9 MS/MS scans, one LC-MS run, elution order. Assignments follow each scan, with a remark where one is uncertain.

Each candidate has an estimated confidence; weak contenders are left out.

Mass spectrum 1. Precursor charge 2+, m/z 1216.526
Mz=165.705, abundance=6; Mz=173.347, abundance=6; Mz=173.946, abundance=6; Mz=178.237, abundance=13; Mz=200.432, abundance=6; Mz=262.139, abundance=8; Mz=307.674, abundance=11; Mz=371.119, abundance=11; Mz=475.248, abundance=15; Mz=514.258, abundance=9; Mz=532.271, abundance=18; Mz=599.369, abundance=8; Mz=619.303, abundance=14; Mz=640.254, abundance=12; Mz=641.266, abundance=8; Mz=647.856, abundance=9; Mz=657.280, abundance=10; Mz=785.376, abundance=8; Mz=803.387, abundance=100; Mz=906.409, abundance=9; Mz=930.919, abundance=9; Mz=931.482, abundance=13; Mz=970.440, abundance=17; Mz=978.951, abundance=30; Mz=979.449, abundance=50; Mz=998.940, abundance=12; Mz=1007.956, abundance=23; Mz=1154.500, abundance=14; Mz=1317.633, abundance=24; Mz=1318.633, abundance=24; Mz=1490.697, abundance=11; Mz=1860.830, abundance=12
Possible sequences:
1. DSSEGPPGSEGDGGGQSKPSSGGGVDK [0.90]
Peak annotations: 262.139 -> y2 | 475.248 -> y5 | 514.258 -> y6-H2O | 532.271 -> y6 | 619.303 -> y7 | 785.376 -> y9-H2O | 803.387 -> y9 | 931.482 -> y10 | 970.440 -> y22-NH3^2 | 978.951 -> y22^2 | 979.449 -> y22^2 M+1 | 998.940 -> y23-NH3^2 | 1317.633 -> y15 | 1318.633 -> y15 M+1

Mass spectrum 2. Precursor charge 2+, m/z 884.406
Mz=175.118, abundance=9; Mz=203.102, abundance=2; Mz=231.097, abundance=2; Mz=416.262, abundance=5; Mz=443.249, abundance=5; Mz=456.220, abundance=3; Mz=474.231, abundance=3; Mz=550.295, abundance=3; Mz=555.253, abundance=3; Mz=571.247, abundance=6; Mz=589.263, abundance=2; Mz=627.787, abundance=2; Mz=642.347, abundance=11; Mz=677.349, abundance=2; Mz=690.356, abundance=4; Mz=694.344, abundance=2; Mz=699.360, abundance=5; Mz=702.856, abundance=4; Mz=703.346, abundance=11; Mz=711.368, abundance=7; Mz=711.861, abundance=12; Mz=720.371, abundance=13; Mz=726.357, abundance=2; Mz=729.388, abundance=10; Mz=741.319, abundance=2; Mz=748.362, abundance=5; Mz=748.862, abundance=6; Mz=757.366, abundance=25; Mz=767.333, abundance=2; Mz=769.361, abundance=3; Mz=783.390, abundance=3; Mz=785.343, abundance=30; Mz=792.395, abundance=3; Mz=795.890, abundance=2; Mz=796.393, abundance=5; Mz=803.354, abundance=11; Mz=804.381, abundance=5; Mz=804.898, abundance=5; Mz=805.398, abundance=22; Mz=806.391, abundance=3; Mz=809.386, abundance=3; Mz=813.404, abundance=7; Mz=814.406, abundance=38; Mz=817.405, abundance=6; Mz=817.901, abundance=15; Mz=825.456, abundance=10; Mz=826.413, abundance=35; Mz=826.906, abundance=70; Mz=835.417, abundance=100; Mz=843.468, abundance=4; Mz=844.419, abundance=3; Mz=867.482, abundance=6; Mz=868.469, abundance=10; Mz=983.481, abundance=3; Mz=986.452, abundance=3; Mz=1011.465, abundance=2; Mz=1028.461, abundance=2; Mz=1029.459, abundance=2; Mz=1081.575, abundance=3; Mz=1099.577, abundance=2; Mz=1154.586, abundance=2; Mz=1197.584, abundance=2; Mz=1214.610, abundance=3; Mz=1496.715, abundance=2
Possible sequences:
1. TES(+79.97)RDVDSRPEIQR [0.99]
Peak annotations: 175.118 -> y1 | 203.102 -> a2 | 231.097 -> b2 | 416.262 -> y3 | 443.249 -> y7^2 | 456.220 -> b4-H3PO4 | 550.295 -> y9^2 | 571.247 -> b5-H3PO4 | 627.787 -> b11-H3PO4^2 | 642.347 -> y5 | 677.349 -> y11-NH3^2 | 720.371 -> y12-H3PO4^2 | 748.362 -> b13-H3PO4^2 | 748.862 -> b13-H3PO4^2 M+1 | 769.361 -> y12^2 | 785.343 -> b7-H3PO4 | 835.417 -> precursor-H3PO4^2 | 867.482 -> y7-H2O | 868.469 -> y7-NH3 | 983.481 -> y8-NH3 | 1028.461 -> b9-H3PO4 | 1029.459 -> b9-H3PO4 M+1 | 1081.575 -> y9-H2O | 1099.577 -> y9 | 1197.584 -> y10-NH3 | 1214.610 -> y10

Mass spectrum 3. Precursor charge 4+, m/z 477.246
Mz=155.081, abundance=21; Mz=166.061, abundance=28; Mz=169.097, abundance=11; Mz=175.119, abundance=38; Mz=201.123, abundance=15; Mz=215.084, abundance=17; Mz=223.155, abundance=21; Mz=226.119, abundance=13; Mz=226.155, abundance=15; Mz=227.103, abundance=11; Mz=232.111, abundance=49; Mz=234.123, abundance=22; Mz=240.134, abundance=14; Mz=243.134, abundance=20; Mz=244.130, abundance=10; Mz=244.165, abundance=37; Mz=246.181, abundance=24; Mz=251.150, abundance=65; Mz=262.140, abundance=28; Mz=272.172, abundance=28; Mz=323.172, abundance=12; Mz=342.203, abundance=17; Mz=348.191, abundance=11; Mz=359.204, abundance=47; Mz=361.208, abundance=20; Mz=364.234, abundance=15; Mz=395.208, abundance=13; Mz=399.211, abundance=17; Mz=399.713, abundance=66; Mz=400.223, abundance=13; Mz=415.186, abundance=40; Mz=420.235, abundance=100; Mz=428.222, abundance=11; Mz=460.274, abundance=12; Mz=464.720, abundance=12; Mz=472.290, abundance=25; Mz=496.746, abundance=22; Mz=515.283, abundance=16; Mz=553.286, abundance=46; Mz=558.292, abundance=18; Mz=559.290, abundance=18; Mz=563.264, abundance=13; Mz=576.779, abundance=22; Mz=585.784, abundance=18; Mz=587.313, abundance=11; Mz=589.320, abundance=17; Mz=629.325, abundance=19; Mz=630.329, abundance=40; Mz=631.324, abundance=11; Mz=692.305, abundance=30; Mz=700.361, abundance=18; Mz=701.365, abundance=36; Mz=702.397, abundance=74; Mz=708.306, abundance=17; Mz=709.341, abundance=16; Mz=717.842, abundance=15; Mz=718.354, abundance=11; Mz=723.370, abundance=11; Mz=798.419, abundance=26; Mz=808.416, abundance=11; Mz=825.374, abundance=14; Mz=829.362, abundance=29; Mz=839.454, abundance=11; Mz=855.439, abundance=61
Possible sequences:
1. KEHKENPELVDDLSPR [0.99]
Peak annotations: 175.119 -> y1 | 240.134 -> b2-H2O | 272.172 -> y2 | 359.204 -> y3 | 395.208 -> b3 | 472.290 -> y4 | 496.746 -> b8^2 | 553.286 -> b9^2 | 587.313 -> y5 | 709.341 -> b12-NH3^2 | 717.842 -> b12^2
Probable co-eluting peptide: IHLEVVDK (2+), giving 251.150 -> b2 | 262.140 -> y2 | 361.208 -> y3 | 364.234 -> b3 | 460.274 -> y4 | 589.320 -> y5

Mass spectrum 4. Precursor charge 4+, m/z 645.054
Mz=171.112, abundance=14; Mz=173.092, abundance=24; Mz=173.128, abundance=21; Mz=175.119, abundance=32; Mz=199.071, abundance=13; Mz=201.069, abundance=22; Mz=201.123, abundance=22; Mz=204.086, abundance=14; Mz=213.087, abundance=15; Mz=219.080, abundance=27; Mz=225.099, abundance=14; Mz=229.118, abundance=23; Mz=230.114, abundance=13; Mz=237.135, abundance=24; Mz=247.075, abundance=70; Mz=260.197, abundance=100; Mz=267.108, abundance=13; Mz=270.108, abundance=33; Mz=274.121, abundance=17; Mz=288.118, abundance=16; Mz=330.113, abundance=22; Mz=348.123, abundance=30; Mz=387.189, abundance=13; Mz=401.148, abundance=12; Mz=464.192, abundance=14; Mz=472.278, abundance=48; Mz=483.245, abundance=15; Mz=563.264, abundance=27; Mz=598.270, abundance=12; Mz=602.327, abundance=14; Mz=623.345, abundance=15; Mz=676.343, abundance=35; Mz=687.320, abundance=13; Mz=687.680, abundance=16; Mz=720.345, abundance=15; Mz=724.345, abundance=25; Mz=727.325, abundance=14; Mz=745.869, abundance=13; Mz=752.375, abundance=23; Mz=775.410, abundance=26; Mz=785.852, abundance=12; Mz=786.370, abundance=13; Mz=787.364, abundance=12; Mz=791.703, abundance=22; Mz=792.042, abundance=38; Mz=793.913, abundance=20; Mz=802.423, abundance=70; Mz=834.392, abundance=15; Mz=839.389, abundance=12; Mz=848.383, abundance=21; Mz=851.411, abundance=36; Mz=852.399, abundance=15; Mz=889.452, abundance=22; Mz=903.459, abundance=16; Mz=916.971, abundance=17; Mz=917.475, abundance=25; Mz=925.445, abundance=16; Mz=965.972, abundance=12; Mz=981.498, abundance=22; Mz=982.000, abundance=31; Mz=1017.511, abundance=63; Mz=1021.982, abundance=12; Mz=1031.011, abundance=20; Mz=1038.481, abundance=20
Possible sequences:
1. MDTAVETQPTC(+57.02)RS(+79.97)PSHKVPDLK [0.60]
2. MDTAVETQPTC(+57.02)RSPS(+79.97)HKVPDLK [0.20]
3. MDTAVETQPT(+79.97)C(+57.02)RSPSHKVPDLK [0.05]
Positional isomers that this scan does not fully resolve.
Peak annotations under the best match: 219.080 -> a2 | 247.075 -> b2 | 260.197 -> y2 | 270.108 -> DTA-H2O internal | 288.118 -> DTA internal | 330.113 -> b3-H2O | 348.123 -> b3 | 387.189 -> DTAV internal | 401.148 -> b4-H2O | 472.278 -> y4 | 623.345 -> y11-H3PO4^2 | 687.320 -> y17^3 | 720.345 -> y18^3 | 752.375 -> y12^2 | 802.423 -> y14-H3PO4^2 | 851.411 -> y14^2 | 916.971 -> y16-H3PO4^2 | 917.475 -> y16-H3PO4^2 M+1 | 965.972 -> y16^2 | 981.498 -> y17-H3PO4^2 | 982.000 -> y17-H3PO4^2 M+1 | 1021.982 -> y17-NH3^2 | 1031.011 -> y18-H3PO4^2
Probable co-eluting peptide: IC(+57.02)NQVLVC(+57.02)ER (2+), giving 175.119 -> y1 | 274.121 -> b2 | 464.192 -> y3 | 563.264 -> y4 | 676.343 -> y5 | 775.410 -> y6 | 1017.511 -> y8

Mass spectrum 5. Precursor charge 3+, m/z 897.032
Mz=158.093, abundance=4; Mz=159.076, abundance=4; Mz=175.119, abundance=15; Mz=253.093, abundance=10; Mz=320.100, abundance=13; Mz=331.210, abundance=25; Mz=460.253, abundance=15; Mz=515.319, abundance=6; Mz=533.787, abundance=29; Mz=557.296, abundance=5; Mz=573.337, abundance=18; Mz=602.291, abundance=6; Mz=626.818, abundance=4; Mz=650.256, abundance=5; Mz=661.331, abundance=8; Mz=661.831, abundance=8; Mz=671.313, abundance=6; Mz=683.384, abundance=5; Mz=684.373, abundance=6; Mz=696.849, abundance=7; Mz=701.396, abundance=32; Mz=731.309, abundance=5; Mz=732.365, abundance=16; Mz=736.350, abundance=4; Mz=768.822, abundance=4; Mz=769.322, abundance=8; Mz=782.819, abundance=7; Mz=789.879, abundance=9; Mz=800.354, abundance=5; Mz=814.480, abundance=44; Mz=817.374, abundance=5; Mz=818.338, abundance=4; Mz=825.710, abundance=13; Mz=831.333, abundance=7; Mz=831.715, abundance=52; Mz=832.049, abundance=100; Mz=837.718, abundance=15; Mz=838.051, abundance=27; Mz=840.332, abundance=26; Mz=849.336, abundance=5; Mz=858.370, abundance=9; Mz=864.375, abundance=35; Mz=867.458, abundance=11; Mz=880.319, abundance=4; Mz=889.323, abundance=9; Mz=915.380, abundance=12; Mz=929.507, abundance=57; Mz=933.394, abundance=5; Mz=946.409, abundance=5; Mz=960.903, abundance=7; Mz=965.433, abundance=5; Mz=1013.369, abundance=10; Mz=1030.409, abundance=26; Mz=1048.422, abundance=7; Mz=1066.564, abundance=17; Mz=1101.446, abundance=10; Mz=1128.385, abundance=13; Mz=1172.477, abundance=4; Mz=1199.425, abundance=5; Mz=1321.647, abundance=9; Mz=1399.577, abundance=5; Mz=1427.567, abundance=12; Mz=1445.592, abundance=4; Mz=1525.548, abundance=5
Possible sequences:
1. TGESARS(+79.97)EDDAAS(+79.97)GEHDIQIEGVR [0.80]
2. TGES(+79.97)ARSEDDAAS(+79.97)GEHDIQIEGVR [0.15]
Positional isomers that this scan does not fully resolve.
Peak annotations under the best match: 158.093 -> y1-NH3 | 159.076 -> b2 | 175.119 -> y1 | 253.093 -> HD internal | 331.210 -> y3 | 460.253 -> y4 | 533.787 -> y9^2 | 573.337 -> y5 | 602.291 -> b6 | 626.818 -> y11^2 | 661.331 -> y12-H3PO4^2 | 661.831 -> y12-H3PO4^2 M+1 | 671.313 -> b7-H3PO4 | 683.384 -> y6-H2O | 684.373 -> y6-NH3 | 696.849 -> y13-H3PO4^2 | 701.396 -> y6 | 732.365 -> y14-H3PO4^2 | 789.879 -> y15-H3PO4^2 | 800.354 -> b8-H3PO4 | 814.480 -> y7 | 864.375 -> precursor-H3PO4^3 | 880.319 -> b8-H2O | 889.323 -> b17-H3PO4^2 | 915.380 -> b9-H3PO4 | 929.507 -> y8 | 960.903 -> y17^2 | 1013.369 -> b9 | 1030.409 -> b10-H3PO4 | 1066.564 -> y9 | 1101.446 -> b11-H3PO4 | 1128.385 -> b10 | 1172.477 -> b12-H3PO4 | 1199.425 -> b11 | 1321.647 -> y12-H3PO4 | 1525.548 -> b15-H3PO4

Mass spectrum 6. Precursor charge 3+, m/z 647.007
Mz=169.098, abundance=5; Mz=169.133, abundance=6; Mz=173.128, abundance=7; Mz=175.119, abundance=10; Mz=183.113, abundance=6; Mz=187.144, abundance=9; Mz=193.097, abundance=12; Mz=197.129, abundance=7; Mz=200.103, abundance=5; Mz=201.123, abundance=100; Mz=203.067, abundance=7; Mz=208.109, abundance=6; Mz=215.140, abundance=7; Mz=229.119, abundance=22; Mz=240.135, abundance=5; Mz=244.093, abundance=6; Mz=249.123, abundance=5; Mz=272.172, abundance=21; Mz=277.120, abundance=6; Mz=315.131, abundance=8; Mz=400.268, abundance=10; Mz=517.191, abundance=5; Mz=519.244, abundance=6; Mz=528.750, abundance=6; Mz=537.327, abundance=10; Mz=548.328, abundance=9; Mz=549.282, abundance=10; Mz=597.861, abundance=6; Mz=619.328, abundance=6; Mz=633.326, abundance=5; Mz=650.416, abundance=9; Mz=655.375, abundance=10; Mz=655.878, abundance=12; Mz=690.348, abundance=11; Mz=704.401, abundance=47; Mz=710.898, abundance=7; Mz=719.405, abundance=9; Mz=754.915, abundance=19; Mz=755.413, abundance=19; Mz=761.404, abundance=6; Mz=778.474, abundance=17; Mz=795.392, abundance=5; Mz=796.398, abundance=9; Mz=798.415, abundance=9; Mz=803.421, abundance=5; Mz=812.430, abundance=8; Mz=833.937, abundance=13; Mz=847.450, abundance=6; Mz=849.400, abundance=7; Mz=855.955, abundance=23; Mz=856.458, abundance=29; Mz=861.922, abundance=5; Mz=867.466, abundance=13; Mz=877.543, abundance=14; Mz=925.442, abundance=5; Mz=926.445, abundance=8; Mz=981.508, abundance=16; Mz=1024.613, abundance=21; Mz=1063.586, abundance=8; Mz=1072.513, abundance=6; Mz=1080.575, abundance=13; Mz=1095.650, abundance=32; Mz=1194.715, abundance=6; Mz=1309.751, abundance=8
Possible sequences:
1. DLSDAQDVAFVQLHKPR [0.99]
Peak annotations: 175.119 -> y1 | 200.103 -> AQ internal | 201.123 -> a2 | 203.067 -> SD internal | 229.119 -> b2 | 244.093 -> QD internal | 272.172 -> y2 | 315.131 -> DAQ internal | 400.268 -> y3 | 537.327 -> y4 | 548.328 -> y9^2 | 597.861 -> y10^2 | 650.416 -> y5 | 655.375 -> y11^2 | 655.878 -> y11^2 M+1 | 710.898 -> y12-NH3^2 | 719.405 -> y12^2 | 754.915 -> y13^2 | 755.413 -> y13^2 M+1 | 778.474 -> y6 | 803.421 -> y14-H2O^2 | 812.430 -> y14^2 | 847.450 -> y15-NH3^2 | 855.955 -> y15^2 | 856.458 -> y15^2 M+1 | 877.543 -> y7 | 1024.613 -> y8 | 1095.650 -> y9 | 1194.715 -> y10 | 1309.751 -> y11

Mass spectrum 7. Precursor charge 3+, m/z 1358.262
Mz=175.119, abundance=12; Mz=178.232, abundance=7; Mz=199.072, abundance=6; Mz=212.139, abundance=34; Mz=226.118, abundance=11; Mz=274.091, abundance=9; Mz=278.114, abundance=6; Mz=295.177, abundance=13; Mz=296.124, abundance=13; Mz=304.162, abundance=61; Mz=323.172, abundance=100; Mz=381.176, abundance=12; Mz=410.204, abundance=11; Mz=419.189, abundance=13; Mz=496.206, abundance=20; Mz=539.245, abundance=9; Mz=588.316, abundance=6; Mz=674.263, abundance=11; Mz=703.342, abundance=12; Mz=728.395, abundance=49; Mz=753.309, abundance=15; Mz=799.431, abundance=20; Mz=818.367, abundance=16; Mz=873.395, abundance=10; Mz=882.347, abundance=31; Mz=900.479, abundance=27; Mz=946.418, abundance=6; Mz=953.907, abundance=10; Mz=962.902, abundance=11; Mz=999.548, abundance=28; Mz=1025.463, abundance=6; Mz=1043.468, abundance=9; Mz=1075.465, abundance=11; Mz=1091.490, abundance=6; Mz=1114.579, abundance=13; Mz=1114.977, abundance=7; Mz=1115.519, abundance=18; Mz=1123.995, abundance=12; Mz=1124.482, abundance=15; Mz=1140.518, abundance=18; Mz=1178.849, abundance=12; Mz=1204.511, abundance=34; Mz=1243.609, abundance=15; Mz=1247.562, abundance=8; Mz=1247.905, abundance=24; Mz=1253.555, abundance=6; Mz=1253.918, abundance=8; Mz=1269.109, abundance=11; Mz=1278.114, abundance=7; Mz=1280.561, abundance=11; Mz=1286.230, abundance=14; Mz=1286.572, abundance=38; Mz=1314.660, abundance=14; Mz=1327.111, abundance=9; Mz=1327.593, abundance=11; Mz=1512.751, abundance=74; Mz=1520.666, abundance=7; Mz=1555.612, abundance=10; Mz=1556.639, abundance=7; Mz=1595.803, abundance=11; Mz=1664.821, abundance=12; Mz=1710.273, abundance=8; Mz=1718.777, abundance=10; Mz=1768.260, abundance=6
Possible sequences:
1. ESPPQPPADDGAEEPGSETSDAKST(+79.97)PTAEDVTAPLVDER [0.60]
2. ESPPQPPADDGAEEPGSETSDAKS(+79.97)TPTAEDVTAPLVDER [0.15]
3. ESPPQPPADDGAEEPGSETS(+79.97)DAKSTPTAEDVTAPLVDER [0.10]
4. none of these [0.15]
Positional isomers that this scan does not fully resolve.
Peak annotations under the best match: 175.119 -> y1 | 199.072 -> b2-H2O | 296.124 -> b3-H2O | 304.162 -> y2 | 323.172 -> PPQ internal | 381.176 -> PPAD internal | 410.204 -> SPPQ internal | 419.189 -> y3 | 496.206 -> PPADD internal | 539.245 -> b5 | 588.316 -> PPQPPA internal | 728.395 -> y6 | 799.431 -> y7 | 900.479 -> y8 | 999.548 -> y9 | 1091.490 -> y20^2 | 1114.579 -> y10 | 1243.609 -> y11 | 1278.114 -> y25-H3PO4^2 | 1280.561 -> b26-H3PO4^2 | 1286.230 -> y37^3 | 1286.572 -> y37^3 M+1 | 1314.660 -> y12 | 1327.111 -> y25^2 | 1512.751 -> y14 | 1556.639 -> b16-H2O | 1595.803 -> y15-H3PO4 | 1718.777 -> y34-H3PO4^2

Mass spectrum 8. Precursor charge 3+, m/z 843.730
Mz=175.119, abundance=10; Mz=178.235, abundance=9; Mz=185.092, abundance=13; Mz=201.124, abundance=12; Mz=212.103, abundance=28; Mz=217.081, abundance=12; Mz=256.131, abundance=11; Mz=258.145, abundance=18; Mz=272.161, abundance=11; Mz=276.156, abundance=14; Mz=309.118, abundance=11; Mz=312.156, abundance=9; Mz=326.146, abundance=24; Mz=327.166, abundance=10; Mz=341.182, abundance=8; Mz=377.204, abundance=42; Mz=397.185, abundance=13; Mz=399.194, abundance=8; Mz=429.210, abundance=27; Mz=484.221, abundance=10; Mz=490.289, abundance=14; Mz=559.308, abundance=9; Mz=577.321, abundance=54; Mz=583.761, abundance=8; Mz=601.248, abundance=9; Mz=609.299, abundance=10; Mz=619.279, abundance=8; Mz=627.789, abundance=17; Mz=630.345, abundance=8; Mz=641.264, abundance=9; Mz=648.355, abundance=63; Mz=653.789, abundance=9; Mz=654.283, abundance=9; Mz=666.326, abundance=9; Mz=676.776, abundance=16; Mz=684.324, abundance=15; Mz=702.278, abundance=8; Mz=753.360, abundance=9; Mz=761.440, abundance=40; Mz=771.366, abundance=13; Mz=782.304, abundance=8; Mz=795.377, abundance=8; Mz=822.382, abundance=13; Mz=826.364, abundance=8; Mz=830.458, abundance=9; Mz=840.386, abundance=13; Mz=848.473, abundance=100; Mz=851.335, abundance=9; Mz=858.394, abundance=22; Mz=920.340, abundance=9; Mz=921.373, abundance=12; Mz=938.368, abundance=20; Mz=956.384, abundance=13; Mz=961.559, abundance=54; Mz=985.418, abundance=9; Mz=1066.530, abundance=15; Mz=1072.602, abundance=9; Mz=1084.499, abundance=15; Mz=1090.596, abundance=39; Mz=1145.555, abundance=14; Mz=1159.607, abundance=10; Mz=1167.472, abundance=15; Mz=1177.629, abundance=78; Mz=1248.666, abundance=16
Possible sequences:
1. SSKGS(+79.97)PTGSSPNNASELSLASLTEK [0.80]
2. SS(+79.97)KGSPTGSSPNNASELSLASLTEK [0.15]
Positional isomers that this scan does not fully resolve.
Peak annotations under the best match: 185.092 -> SP internal | 201.124 -> LS internal | 212.103 -> PN internal | 217.081 -> SE internal | 256.131 -> PTG internal | 258.145 -> y2-H2O | 272.161 -> SLA internal | 276.156 -> y2 | 326.146 -> PNN internal | 377.204 -> y3 | 397.185 -> PNNA internal | 429.210 -> b5-H3PO4 | 490.289 -> y4 | 559.308 -> y5-H2O | 577.321 -> y5 | 627.789 -> b14-H3PO4^2 | 630.345 -> y6-H2O | 641.264 -> b13^2 | 648.355 -> y6 | 676.776 -> b14^2 | 684.324 -> b8-H3PO4 | 761.440 -> y7 | 771.366 -> b9-H3PO4 | 782.304 -> b8 | 830.458 -> y8-H2O | 848.473 -> y8 | 851.335 -> b9-H2O | 858.394 -> b10-H3PO4 | 938.368 -> b10-H2O | 956.384 -> b10 | 961.559 -> y9 | 1072.602 -> y10-H2O | 1090.596 -> y10 | 1159.607 -> y11-H2O | 1167.472 -> b12 | 1177.629 -> y11 | 1248.666 -> y12

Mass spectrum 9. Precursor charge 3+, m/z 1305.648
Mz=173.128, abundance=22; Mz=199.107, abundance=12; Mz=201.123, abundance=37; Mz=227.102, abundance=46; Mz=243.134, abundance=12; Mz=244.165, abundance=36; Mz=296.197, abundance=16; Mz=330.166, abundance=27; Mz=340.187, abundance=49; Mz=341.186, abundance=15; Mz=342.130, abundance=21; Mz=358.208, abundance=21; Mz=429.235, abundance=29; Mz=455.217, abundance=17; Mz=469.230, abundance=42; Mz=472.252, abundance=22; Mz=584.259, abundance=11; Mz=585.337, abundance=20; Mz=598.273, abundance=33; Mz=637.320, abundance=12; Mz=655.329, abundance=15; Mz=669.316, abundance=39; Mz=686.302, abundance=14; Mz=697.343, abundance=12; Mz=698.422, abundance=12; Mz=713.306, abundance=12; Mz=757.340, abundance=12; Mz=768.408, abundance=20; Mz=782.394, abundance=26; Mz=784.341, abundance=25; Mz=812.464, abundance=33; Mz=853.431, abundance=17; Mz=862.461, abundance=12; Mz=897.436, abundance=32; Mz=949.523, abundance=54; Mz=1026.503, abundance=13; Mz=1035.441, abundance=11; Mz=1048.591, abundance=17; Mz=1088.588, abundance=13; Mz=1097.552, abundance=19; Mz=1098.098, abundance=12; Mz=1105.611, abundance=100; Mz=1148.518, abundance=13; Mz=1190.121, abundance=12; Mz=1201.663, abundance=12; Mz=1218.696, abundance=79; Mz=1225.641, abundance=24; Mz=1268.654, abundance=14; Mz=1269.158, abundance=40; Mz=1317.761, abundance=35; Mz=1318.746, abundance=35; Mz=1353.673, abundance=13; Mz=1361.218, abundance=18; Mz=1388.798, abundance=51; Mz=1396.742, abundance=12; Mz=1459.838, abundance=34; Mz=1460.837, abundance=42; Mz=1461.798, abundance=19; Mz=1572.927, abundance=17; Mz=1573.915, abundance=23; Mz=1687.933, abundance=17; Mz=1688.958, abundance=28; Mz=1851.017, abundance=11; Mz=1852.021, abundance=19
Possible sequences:
1. VTLDPELEEALASASDT(+79.97)ELYDLAAVLGVHNLLNNPK [0.40]
2. VTLDPELEEALAS(+79.97)ASDTELYDLAAVLGVHNLLNNPK [0.30]
3. VTLDPELEEALASAS(+79.97)DTELYDLAAVLGVHNLLNNPK [0.25]
Positional isomers that this scan does not fully resolve.
Peak annotations under the best match: 173.128 -> a2 | 199.107 -> PE-CO internal | 201.123 -> b2 | 227.102 -> PE internal | 243.134 -> EL internal | 244.165 -> y2 | 296.197 -> b3-H2O | 330.166 -> TLD internal | 340.187 -> PEL internal | 341.186 -> y3-NH3 | 342.130 -> DPE internal | 358.208 -> y3 | 429.235 -> b4 | 455.217 -> LDPE internal | 469.230 -> PELE internal | 472.252 -> y4 | 585.337 -> y5 | 598.273 -> PELEE internal | 637.320 -> b6-H2O | 655.329 -> b6 | 698.422 -> y6 | 768.408 -> b7 | 812.464 -> y7 | 949.523 -> y8 | 1026.503 -> b9 | 1048.591 -> y9 | 1088.588 -> y10-NH3 | 1105.611 -> y10 | 1201.663 -> y11-NH3 | 1218.696 -> y11 | 1268.654 -> y24-H3PO4^2 | 1269.158 -> y24-H3PO4^2 M+1 | 1317.761 -> y12 | 1388.798 -> y13 | 1459.838 -> y14 | 1460.837 -> y14 M+1 | 1572.927 -> y15 | 1687.933 -> y16 | 1851.017 -> y17 | 1852.021 -> y17 M+1

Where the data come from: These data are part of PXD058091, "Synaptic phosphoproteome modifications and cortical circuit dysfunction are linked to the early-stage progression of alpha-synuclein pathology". The sample analysed here came from Mus musculus. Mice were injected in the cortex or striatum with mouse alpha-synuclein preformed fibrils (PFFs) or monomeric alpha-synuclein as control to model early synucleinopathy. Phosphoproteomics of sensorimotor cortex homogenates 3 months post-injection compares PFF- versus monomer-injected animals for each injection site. Sample details: strain: C57; material: sensorimotor cortex homogenate; treatment: alpha-synuclein preformed fibrils; time: 3 months post-injection; extract: phosphopeptide enrichment (PolyMAC). Digested with trypsin. Setup: Orbitrap Fusion Lumos, HCD.